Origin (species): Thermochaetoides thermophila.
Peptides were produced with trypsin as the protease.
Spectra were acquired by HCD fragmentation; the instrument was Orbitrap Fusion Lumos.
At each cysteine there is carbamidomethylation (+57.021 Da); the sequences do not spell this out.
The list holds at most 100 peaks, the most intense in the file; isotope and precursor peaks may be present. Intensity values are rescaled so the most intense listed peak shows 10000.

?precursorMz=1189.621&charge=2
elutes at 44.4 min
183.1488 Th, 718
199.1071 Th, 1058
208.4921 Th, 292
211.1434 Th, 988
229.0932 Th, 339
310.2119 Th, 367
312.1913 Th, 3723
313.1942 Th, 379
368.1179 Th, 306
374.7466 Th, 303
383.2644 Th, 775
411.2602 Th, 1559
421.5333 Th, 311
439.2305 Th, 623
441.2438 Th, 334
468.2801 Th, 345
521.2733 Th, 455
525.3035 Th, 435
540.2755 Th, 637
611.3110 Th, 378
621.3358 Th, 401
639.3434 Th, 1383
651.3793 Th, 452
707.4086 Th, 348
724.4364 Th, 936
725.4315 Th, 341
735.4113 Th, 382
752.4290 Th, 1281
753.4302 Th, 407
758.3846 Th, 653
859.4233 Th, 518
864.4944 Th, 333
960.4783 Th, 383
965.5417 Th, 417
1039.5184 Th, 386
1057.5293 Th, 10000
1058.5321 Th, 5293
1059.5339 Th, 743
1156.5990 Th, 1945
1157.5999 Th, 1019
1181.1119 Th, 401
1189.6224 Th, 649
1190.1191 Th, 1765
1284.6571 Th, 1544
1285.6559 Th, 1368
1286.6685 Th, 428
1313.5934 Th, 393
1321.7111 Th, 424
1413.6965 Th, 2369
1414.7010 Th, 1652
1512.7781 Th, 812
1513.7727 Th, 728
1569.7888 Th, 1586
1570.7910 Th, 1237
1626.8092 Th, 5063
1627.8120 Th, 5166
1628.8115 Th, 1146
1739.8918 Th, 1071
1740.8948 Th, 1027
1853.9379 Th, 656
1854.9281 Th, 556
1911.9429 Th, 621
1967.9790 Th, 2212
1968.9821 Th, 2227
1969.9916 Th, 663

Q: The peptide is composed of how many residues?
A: Peptide length = 23 residues.

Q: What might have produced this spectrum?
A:
1. TPLVGGNIGGVEQVPTTFATTYR - 99%

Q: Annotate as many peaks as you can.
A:
m/z 439.2305: y3
m/z 540.2755: y4
m/z 611.3110: y5
m/z 758.3846: y6
m/z 859.4233: y7
m/z 960.4783: y8
m/z 1057.5293: y9
m/z 1156.5990: y10
m/z 1284.6571: y11
m/z 1413.6965: y12
m/z 1512.7781: y13
m/z 1569.7888: y14
m/z 1626.8092: y15
m/z 1739.8918: y16
m/z 1853.9379: y17
m/z 1967.9790: y19
m/z 199.1071: b2
m/z 312.1913: b3
m/z 411.2602: b4
m/z 468.2801: b5
m/z 525.3035: b6
m/z 639.3434: b7
m/z 752.4290: b8
m/z 965.5417: b11
m/z 1321.7111: b14
m/z 1039.5184: y9-H2O
m/z 621.3358: b7-H2O
m/z 383.2644: a4
m/z 724.4364: a8
m/z 1181.1119: prec-NH3²⁺
m/z 1189.6224: prec²⁺
m/z 183.1488: int(PL-CO)
m/z 211.1434: int(PL)
m/z 229.0932: int(GGN)
m/z 310.2119: int(PLV)
m/z 313.1942: b3 isotope
m/z 753.4302: b8 isotope
m/z 1058.5321: y9 isotope
m/z 1059.5339: y9 2nd isotope
m/z 1157.5999: y10 isotope
m/z 1190.1191: prec²⁺ isotope
m/z 1285.6559: y11 isotope
m/z 1286.6685: y11 2nd isotope
m/z 1414.7010: y12 isotope
m/z 1513.7727: y13 isotope
m/z 1570.7910: y14 isotope
m/z 1627.8120: y15 isotope
m/z 1628.8115: y15 2nd isotope
m/z 1740.8948: y16 isotope
m/z 1854.9281: y17 isotope
m/z 1968.9821: y19 isotope
m/z 1969.9916: y19 2nd isotope

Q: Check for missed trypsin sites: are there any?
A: Zero.

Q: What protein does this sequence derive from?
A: Peptide hydrolase (CTHT_0068250, G0SH07, Chaetomium thermophilum), residues 659 to 681.